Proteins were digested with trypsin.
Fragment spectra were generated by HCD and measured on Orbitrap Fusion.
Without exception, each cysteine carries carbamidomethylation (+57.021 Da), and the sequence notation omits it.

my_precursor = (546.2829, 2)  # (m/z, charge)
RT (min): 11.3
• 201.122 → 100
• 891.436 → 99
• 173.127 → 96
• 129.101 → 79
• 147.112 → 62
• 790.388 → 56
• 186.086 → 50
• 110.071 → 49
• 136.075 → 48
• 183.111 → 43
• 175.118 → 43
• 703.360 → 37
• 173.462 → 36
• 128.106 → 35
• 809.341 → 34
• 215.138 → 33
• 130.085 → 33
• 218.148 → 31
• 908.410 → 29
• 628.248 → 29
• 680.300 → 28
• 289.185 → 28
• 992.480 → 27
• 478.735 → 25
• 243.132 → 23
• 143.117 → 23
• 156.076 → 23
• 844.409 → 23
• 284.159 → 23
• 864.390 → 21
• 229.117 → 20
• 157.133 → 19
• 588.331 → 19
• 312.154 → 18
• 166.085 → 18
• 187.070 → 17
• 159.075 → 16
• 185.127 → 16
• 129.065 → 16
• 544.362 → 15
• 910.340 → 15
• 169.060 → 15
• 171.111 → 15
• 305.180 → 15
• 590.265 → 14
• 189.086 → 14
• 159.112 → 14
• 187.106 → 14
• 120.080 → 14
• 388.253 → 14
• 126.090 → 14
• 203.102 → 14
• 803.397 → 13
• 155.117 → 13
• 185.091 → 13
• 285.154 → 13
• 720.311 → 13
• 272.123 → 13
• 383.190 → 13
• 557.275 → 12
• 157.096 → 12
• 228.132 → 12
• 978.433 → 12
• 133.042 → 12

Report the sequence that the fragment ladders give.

The precursor m/z of 546.2829 at charge 2+ translates to a neutral mass of 1090.551 Da.

y series, C-terminal end first, starting from the mass of water plus a proton (19.018):
y1 147.112: +128.094 = K
y2 218.148: +71.036 = A
y3 289.185: +71.037 = A
y4 388.253: +99.068 = V
y6 588.331: +200.078 = maybe A + E; order not shown
y7 703.360: +115.029 = D
y8 790.388: +87.028 = S
y9 891.436: +101.048 = T
y10 992.480: +101.044 = T
From the last y ion to the whole peptide (MH+): 99.08 = V

Reading, N- to C-terminus: VTTSD<gap 200.078>VAAK (unresolved stretches are given as masses).

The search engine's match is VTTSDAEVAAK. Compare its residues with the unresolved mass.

AE weighs 200.080, for the gap of 200.078.
Peptide mass: 1090.551 Da (calculated).

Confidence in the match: 99%
Ion assignments:
147.112 → y1
218.148 → y2
289.185 → y3
388.253 → y4
588.331 → y6
703.360 → y7
790.388 → y8
891.436 → y9
992.480 → y10
201.122 → b2
129.101 → y1-18
130.085 → y1-17
183.111 → b2-18
284.159 → b3-18
173.127 → a2